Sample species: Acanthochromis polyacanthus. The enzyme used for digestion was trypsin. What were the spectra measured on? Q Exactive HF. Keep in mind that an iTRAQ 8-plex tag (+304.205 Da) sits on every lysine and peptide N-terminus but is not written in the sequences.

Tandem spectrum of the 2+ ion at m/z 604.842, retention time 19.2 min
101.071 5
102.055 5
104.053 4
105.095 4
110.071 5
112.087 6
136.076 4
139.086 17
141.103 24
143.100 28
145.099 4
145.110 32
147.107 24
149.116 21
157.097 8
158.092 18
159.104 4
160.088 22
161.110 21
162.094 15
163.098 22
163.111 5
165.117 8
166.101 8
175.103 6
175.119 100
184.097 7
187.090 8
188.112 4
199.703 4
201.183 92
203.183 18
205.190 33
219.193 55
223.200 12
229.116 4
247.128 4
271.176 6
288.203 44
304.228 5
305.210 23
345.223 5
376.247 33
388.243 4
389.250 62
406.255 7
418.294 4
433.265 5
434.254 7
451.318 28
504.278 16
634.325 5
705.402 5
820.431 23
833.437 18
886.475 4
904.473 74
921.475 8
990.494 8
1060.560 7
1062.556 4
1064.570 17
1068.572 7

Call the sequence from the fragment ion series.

The precursor is at m/z 604.842, its charge is 2+, and its neutral mass is 1207.669 Da.

y ions in order from the C-terminus, measured from water plus a proton (19.018):
y1 175.119: +156.101 = R
y2 288.203: +113.084 = L/I
y3 389.250: +101.047 = T
y4 504.278: +115.028 = D
y? 833.437: +329.159 = unidentified residues
From the last y ion up to MH+: 375.24 = A with the terminal +304.21

b ladder as read from the N-terminus, with a proton (1.007) as the base:
b1 376.247: +375.240 = A with the terminal +304.21
b? 705.402: +329.155 = unidentified residues
b? 820.431: +115.029 = D
b? 921.475: +101.044 = T
The whole peptide (MH+ - H2O) lies 269.19 above the last b ion, matching a gap consistent with L/I + R

So far the sequence reads A(329.155 Da)DTLR, with masses in place of the unread parts. Any L could be I.

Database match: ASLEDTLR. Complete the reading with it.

The gap of 329.155 is SLE, calculated 329.159.
Its calculated mass is 1207.672 Da, and the precursor gives 1207.669.

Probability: 98%
Interpreted peaks:
102.06,immonium E
112.09,immonium R-NH3
158.09,y1-NH3
175.12,y1
271.18,y2-NH3
288.20,y2
305.21,tag ion
376.25,b1
389.25,y3
504.28,y4
705.40,b4
820.43,b5
833.44,y7
921.48,b6